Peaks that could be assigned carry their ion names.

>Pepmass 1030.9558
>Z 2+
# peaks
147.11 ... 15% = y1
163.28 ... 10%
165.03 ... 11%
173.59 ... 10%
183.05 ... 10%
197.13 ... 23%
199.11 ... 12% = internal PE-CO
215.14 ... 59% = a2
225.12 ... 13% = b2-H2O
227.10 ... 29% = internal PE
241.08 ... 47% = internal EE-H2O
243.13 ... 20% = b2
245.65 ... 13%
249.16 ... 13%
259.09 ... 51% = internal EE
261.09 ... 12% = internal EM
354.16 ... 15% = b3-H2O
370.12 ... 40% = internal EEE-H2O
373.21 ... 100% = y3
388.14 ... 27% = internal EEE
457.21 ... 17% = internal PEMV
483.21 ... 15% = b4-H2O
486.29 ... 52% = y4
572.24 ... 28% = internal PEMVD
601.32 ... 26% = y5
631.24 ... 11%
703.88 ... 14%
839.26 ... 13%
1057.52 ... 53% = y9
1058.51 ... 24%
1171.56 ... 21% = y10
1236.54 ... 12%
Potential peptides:
1. EIEEEMENPEMVDLPEK (prob. 90%)
Error: +0.2 ppm
Explained intensity: 80%
Protein: Metastasis-associated protein MTA1 (MTA1, Q13330)
Measured neutral mass: 2059.897 Da
Residues whose order the peaks leave open: E1-I2, E3-E7, P9-V12, P15-E16

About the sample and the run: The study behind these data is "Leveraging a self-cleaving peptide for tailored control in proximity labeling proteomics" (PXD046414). The sample was obtained from Homo sapiens. Protease: trypsin. MS used: Q Exactive HF. Charge deconvolution was applied to those fragments whose charge was readable.